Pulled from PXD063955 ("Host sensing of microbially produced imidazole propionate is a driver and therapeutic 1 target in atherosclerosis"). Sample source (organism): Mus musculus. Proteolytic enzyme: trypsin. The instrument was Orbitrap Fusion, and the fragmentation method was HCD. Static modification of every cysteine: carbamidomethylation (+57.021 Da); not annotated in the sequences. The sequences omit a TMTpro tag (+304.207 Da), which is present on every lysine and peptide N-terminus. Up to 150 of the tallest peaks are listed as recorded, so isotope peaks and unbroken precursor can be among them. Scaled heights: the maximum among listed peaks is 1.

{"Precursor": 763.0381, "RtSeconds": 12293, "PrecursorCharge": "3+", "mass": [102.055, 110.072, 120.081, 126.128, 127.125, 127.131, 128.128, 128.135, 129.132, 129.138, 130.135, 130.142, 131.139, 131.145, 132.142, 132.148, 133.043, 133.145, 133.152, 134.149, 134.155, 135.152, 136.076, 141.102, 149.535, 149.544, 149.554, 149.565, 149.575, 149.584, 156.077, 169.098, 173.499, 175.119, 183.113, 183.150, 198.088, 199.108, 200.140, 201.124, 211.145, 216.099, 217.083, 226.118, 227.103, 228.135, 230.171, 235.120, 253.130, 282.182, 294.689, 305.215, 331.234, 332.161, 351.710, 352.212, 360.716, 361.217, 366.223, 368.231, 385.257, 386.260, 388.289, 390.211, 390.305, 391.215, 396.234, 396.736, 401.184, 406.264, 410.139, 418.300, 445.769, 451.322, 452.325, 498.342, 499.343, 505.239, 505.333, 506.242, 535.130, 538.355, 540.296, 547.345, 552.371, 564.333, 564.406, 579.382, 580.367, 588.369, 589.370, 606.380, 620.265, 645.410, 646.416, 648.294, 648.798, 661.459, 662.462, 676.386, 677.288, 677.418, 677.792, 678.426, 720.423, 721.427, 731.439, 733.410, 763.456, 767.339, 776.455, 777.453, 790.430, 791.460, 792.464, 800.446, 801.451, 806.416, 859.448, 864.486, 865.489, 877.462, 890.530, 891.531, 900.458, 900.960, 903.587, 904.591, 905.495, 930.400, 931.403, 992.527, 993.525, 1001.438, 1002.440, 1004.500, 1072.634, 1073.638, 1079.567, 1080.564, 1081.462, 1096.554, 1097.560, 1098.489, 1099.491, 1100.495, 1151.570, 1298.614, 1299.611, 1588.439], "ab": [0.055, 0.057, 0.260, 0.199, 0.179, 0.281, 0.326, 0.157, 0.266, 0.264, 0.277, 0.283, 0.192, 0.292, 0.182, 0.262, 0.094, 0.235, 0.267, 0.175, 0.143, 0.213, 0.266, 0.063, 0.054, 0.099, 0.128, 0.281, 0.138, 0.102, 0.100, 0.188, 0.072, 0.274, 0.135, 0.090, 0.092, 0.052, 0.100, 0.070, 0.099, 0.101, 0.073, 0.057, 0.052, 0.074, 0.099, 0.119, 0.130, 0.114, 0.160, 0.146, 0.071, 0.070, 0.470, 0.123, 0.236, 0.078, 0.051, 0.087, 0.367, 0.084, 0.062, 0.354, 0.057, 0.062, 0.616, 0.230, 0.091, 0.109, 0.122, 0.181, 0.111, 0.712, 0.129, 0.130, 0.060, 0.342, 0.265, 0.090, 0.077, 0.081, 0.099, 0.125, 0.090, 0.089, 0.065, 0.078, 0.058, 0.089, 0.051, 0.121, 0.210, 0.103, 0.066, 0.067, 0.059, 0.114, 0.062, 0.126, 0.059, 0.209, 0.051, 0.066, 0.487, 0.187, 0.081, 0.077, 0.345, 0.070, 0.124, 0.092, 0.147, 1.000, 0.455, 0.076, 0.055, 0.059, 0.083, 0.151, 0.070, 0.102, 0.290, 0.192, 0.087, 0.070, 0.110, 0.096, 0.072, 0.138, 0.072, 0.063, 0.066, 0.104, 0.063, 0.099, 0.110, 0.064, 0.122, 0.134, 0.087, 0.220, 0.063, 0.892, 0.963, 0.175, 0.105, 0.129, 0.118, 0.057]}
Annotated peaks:
175.119,y1
385.257,y3
498.342,y4
645.410,y5
776.455,y6
905.495,y7
992.527,y8
1079.567,y9
418.300,b1
547.345,b2
676.386,b3
733.410,b4
790.430,b5
877.462,b6
368.231,y3-NH3
859.448,b6-H2O
390.305,a1
102.055,imm(E)
120.081,imm(F)
133.043,imm(C(cam))
305.215,whole tag
126.128,reporter ion
127.125,reporter ion
127.131,reporter ion
128.128,reporter ion
128.135,reporter ion
129.132,reporter ion
129.138,reporter ion
130.135,reporter ion
130.142,reporter ion
131.139,reporter ion
131.145,reporter ion
132.142,reporter ion
132.148,reporter ion
133.145,reporter ion
133.152,reporter ion
134.149,reporter ion
134.155,reporter ion
135.152,reporter ion
386.260,y3 iso1
499.343,y4 iso1
646.416,y5 iso1
777.453,y6 iso1
993.525,y8 iso1
1080.564,y9 iso1
First choice: LEEGGSCGNSSEMFLPLR
How sure: 0.99
Other contenders: none found
Mass error: -0.9 ppm; Cleavages seen: 14 of 17; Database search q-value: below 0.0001; Protein match: B-cell lymphoma/leukemia 10 (Bcl10, Q9Z0H7); Protein positions: 209-226; Protein's organism: Mus musculus; Observed mass: 2286.092 Da; Order not fixed by the main ion series: C7-N9, P16-L17